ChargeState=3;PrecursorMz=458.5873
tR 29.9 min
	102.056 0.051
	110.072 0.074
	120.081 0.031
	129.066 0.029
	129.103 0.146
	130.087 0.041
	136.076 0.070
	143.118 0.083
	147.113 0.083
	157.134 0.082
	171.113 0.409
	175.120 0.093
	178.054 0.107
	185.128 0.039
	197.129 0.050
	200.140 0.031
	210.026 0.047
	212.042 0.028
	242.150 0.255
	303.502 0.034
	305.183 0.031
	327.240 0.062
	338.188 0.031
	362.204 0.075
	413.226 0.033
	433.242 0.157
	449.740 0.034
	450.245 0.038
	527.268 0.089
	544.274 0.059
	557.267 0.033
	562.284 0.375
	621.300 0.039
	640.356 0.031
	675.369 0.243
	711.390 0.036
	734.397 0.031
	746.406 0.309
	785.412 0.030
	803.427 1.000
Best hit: INHNIAALNTHR [fairly confident]
PTMs: none; Molecular formula: C58H96N22O17; Calculated monoisotopic mass: 1372.7324 Da; Precursor mass error: +5.6 ppm; Share of listed intensity explained: 9%; Bond coverage: 5 of 11; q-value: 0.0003; Order taken from the database: I1-A6, T10-H11
Identified fragments:
175.120,y1
527.268,y4
110.072,imm. H
711.390,y6
413.226,y3
200.140,a2
640.356,y5
734.397,b7

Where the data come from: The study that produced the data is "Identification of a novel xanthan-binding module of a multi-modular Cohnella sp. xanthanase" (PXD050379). The sample is from Cohnella sp. The peptides result from digestion with trypsin. For these measurements the instrument was Q Exactive HF and fragmentation was done by HCD.